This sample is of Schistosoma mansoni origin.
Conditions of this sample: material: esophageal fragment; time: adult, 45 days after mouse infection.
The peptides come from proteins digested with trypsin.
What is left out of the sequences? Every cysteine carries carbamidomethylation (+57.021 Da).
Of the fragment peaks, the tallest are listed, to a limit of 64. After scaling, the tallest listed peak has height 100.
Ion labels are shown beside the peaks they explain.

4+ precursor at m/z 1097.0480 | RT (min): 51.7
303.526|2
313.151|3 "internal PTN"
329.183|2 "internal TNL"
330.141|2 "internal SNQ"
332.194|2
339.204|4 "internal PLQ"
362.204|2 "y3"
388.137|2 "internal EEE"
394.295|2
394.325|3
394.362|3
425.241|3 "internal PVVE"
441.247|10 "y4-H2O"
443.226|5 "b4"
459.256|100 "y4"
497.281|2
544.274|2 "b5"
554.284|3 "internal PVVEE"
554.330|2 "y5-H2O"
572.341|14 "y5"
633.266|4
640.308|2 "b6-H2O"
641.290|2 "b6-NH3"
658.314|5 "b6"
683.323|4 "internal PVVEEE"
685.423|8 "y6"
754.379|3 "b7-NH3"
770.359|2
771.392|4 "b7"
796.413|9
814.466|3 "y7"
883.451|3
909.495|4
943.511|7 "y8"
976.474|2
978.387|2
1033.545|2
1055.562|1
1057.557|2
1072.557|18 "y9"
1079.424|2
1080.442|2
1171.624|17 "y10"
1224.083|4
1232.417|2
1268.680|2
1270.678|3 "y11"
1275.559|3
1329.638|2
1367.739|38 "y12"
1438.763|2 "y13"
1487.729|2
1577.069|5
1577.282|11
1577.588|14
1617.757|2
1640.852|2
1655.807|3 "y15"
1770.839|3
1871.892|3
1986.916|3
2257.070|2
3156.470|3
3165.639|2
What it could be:
- ISNQTNLASEPLQSTENITTDEKTNGCAPVVEEEIIPTNK: fairly confident
Modified residues: only the fixed ones
Theoretical neutral mass: 4384.1228 Da
Precursor error: +9.1 ppm
Bond coverage: 16 of 39
Observed mass: 4384.163 Da
Order not fixed by the main ion series: I1-Q4, A8-N25, G26-C27, T38-K40